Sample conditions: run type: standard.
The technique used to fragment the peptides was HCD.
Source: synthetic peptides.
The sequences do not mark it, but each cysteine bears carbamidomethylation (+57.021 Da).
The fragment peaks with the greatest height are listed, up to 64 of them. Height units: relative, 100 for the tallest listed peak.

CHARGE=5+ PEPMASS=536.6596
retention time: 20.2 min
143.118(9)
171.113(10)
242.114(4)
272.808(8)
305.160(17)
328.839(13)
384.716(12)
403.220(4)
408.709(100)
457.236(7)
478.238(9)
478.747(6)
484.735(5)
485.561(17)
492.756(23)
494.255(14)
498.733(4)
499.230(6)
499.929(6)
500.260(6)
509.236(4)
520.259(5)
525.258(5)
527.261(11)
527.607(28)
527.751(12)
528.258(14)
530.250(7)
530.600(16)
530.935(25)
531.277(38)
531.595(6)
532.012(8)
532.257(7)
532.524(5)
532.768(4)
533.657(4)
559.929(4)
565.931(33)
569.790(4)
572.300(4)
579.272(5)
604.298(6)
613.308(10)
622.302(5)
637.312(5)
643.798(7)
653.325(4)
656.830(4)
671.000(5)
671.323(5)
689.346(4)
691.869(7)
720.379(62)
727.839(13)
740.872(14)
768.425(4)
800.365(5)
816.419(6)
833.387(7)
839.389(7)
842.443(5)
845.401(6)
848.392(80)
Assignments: 579.27 y10^2 | 643.80 y11^2 +E | 727.84 y13^2 +PA | 485.56 y13^3 | 848.39 y16^2 +PGS | 565.93 y16^3 | 520.26 b4 | 816.42 b7 +PAQ | 408.71 b7^2 | 272.81 b7^3 | 457.24 b8^2 +P | 305.16 b8^3 | 492.76 b9^2 +A | 328.84 b9^3 | 569.79 b11^2 +PG | 613.31 b12^2 +S | 839.39 y16-H2O^2 | 671.32 b6-NH3 | 532.77 b10-NH3^2 | 604.30 b12-H2O^2 | 653.33 b13-NH3^2 | 242.11 int. PGS
Suggested sequence: RHPEPAQPAPGSPAETTEGPLHCSR, probability 90%
PTMs: only the fixed ones; Calculated monoisotopic mass: 2678.2619 Da; Error: -0.1 ppm; Matched intensity: 47%; Bond coverage: 8 of 24; Measured neutral mass: 2678.262 Da